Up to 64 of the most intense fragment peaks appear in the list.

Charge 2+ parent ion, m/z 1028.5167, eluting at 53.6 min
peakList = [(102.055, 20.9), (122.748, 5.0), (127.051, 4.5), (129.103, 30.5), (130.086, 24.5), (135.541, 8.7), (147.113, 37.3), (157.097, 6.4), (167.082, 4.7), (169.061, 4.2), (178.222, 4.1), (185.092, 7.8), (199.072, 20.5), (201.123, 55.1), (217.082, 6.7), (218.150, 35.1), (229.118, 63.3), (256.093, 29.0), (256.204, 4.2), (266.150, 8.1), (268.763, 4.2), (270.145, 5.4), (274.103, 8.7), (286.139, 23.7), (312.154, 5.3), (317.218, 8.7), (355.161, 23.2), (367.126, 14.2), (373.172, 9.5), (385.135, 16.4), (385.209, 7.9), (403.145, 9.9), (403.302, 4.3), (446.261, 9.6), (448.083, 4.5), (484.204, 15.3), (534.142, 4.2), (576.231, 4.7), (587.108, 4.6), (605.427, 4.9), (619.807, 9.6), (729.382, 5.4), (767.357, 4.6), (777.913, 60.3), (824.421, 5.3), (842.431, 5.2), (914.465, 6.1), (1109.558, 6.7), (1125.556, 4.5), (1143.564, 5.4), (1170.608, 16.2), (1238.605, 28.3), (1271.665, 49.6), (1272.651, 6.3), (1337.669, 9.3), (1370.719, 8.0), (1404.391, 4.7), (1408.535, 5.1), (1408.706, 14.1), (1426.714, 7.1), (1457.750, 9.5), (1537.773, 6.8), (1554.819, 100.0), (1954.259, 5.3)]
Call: VEGSEPSVTYYRLEEVAK
Estimated confidence: near certain, 99%
Modifications: none | Formula: C91H142N22O32 | Monoisotopic mass: 2055.0161 Da | Matched intensity: 76% | Backbone bonds with an ion: 12 of 17 | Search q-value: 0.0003 | Protein match: Cytochrome b5 type B (Cyb5b, Q9CQX2) | Protein positions: 13-30 | Protein's organism: Mus musculus | Observed mass: 2055.019 Da
Explained peaks: 1554.819 y13 | 229.118 b2 | 777.913 y13^2 | 201.123 a2 | 1271.665 y10 | 147.113 y1 | 218.150 y2 | 129.103 y1-H2O | 256.093 int EGS-H2O | 130.086 y1-NH3 | 286.139 b3 | 355.161 b4-H2O | 102.055 imm(E) | 199.072 int SE-H2O | 1170.608 y9 | 484.204 b5-H2O | 403.145 int EGSE | 446.261 y4 | 373.172 b4 | 1457.750 y12 | 274.103 int EGS | 317.218 y3 | 1370.719 y11 | 385.209 int PSVT | 185.092 int PS | 217.082 int SE | 157.097 int PS-CO | 914.465 y16^2 | 729.382 y12^2 | 842.431 y14^2 | 167.082 int PS-H2O | 767.357 b8-H2O

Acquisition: The origin of the sample is Mus musculus. Sample conditions: fraction: SAX fraction pH 3. Digestion protease: trypsin. Fragmentation: HCD.